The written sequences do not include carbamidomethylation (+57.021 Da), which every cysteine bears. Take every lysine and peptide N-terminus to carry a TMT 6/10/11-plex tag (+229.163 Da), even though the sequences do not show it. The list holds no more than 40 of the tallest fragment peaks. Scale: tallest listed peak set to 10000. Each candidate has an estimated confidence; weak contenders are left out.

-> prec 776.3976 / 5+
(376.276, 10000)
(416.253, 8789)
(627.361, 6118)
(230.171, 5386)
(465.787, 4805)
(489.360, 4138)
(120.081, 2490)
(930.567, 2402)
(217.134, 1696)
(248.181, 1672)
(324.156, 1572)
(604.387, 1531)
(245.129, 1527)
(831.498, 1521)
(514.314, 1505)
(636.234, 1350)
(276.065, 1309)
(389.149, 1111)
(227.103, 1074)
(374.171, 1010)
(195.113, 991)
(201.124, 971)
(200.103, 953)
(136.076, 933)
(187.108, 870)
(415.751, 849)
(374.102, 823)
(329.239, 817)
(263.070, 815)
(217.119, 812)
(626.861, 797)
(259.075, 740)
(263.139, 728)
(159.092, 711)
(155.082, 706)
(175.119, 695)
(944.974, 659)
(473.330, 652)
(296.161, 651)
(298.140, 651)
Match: EKDVPPEPFEM[Oxidation]DVAQALCDLEANSNDLK - 90%
Molecular formula: C159[13C]12H272N37[15N]3O57S2; Calculated mass: 3876.9370 Da; Mass error: +3.8 ppm; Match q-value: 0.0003; Protein: HMG box domain-containing protein (EMIHUDRAFT_252069, R1FEL1)
Peaks accounted for:
* 376.276 = y1
* 489.360 = y2
* 604.387 = y3
* 831.498 = b3
* 416.253 = b3^2
* 930.567 = b4
* 465.787 = b4^2
* 514.314 = b5^2
* 627.361 = b7^2
* 944.974 = b12^2
* 195.113 = PP internal
* 200.103 = AQ internal
* 217.134 = PF-28 internal
* 227.103 = PE internal
* 245.129 = PF internal
* 263.070 = M[Oxidation]D internal
* 276.065 = CD internal
* 324.156 = PPE internal
* 374.171 = EPF internal
* 389.149 = LCD internal
* 636.234 = PFEM[Oxidation]D internal
* 120.081 = immonium F
* 230.171 = whole tag

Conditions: Sampled organism(s): Emiliania huxleyi. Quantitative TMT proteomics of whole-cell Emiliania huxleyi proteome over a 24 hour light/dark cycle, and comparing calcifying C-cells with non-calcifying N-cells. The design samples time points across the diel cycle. Peptides were produced with trypsin as the protease. MS/MS on Q Exactive HF, fragmentation by HCD.